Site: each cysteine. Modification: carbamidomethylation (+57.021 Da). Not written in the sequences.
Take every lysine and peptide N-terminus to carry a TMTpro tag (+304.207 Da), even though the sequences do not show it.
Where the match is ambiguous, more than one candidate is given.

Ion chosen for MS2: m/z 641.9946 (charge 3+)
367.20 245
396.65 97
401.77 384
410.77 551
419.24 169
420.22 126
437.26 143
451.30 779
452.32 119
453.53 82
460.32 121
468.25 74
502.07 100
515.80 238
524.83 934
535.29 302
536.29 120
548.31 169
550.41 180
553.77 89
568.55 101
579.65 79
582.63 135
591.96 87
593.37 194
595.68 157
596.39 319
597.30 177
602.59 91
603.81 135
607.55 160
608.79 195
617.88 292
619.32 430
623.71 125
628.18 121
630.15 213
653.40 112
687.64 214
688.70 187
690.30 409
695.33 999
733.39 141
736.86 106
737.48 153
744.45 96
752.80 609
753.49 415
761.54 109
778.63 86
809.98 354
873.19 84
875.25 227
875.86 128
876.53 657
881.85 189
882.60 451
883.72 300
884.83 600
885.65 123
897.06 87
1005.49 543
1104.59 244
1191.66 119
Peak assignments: b6^2 = 524.83, y7 = 876.53, b4^2 = 410.77, y8 = 1005.49, y5 = 619.32, b10^2 = 753.49, y6 = 690.30, b11^2 = 809.98, b2 or y10^2 = 596.39, b7^2 = 617.88, b3^2 = 367.20, y9 = 1104.59, b6-H2O^2 = 515.80, b7-H2O^2 = 608.79, y3 = 419.24, y4 = 548.31, b3 = 733.39, b5^2 = 460.32, y10 = 1191.66, b8^2 = 653.40, b10-H2O^2 = 744.45, b1 = 468.25
Proposed sequence: YQHSVEWAAELMR
Match confidence: 0.99
Chemical formula: C80[13C]7H131N21[15N]2O24S; Calculated monoisotopic mass: 1922.9634 Da; Matched intensity: 43%; Protein's organism: Homo sapiens; Measured neutral mass: 1922.962 Da; Order not fixed by the main ion series: Q2-H3, M12-R13

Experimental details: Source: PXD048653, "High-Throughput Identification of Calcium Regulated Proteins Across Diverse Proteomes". Sampled organism(s): Homo sapiens. Experimental condition: strain: HEK293T; material: cell lysate, soluble fraction after heating; treatment: thermal gradient 42-62 °C (PISA); fraction: 3. Protease: trypsin. Note that the data were acquired on Orbitrap Eclipse with CID fragmentation. Fragment tolerance: 0.5 m/z.